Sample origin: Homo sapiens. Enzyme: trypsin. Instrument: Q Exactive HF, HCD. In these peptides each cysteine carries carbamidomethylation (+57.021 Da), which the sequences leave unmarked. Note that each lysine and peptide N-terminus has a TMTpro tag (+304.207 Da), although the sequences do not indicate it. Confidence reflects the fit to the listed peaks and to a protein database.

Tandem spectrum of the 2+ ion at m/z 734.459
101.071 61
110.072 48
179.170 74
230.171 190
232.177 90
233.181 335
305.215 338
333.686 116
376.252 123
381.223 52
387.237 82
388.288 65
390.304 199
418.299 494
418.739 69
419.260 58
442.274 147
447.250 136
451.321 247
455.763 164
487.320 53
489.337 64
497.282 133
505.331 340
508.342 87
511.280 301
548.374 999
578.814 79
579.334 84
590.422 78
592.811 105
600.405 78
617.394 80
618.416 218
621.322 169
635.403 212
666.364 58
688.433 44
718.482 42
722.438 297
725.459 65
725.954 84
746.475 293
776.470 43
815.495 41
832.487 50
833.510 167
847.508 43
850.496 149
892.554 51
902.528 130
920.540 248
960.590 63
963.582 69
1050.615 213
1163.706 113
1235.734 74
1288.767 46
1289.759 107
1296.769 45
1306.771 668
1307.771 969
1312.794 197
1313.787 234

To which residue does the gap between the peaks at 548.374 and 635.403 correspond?
Gap: 87.029 | Match: serine (S) | Residue mass: 87.032

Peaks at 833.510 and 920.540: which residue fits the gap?
Observed difference: 87.030. Matching residue: serine (S). Residue mass: 87.032.

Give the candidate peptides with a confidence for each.
LSIQSSPK 99%

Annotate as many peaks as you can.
{"101.071": "imm(Q)", "305.215": "tag ion", "390.304": "a(1)", "418.299": "b(1)", "451.321": "y(1)", "487.320": "b(2)-H2O", "505.331": "b(2)", "548.374": "y(2)", "590.422": "a(3)", "600.405": "b(3)-H2O", "617.394": "y(3)-H2O", "618.416": "b(3)", "635.403": "y(3)", "718.482": "a(4)", "722.438": "y(4)", "746.475": "b(4)", "815.495": "b(5)-H2O", "832.487": "y(5)-H2O", "833.510": "b(5)", "850.496": "y(5)", "902.528": "b(6)-H2O", "920.540": "b(6)", "963.582": "y(6)", "1050.615": "y(7)"}

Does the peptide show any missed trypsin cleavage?
The peptide contains none.